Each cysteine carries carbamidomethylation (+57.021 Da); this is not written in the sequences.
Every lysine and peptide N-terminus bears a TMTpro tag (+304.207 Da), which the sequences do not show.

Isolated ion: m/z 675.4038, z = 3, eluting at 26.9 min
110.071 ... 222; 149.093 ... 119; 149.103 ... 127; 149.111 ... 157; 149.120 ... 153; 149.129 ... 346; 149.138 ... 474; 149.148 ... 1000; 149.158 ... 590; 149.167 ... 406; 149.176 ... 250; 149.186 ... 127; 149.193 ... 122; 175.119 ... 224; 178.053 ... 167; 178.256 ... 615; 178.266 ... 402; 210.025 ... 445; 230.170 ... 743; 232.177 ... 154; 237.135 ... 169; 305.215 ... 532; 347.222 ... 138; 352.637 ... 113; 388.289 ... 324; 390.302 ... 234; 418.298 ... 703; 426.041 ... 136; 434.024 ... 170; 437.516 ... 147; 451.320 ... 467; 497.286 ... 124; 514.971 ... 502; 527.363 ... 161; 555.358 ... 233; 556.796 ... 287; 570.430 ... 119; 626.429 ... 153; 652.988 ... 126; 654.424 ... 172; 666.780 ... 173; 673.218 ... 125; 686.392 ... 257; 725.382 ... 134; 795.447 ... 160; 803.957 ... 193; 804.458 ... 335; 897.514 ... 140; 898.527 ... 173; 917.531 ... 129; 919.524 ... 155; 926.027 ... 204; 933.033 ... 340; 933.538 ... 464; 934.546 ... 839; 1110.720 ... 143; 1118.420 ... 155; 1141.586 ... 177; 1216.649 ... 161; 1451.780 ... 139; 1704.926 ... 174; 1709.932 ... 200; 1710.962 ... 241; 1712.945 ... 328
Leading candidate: LHVENEDKK, 0.98
Formula: C71[13C]21H153N17[15N]6O26
Calculated monoisotopic mass: 2023.1884 Da
Error: +0.6 ppm
Bonds covered: 6 of 8
Protein match: Coatomer subunit delta (Arcn1, Q5XJY5)
Residues: 315-323
Organism: Mus musculus
Stretches of unproven order: E4-N5, E6-D7
Fragment annotation: y1 at 451.32 | y8++ at 803.96 | b1 at 418.30 | b2 at 555.36 | b3 at 654.42 | b5 at 897.51 | b7 at 1141.59 | y8-NH3++ at 795.45 | a1 at 390.30 | a2 at 527.36 | a3 at 626.43 | Imm-H at 110.07 | cleaved tag at 305.22 | y8++ 13C at 804.46

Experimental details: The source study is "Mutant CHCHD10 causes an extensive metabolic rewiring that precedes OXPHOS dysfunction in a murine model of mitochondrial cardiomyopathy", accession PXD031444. Taxon: Mus musculus. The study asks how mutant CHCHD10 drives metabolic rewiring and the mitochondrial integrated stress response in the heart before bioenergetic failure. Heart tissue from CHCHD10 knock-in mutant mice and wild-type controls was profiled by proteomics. Sample conditions: material: heart. Proteins were digested with trypsin. The measurements used Orbitrap Fusion Lumos as the mass spectrometer and HCD for fragmentation.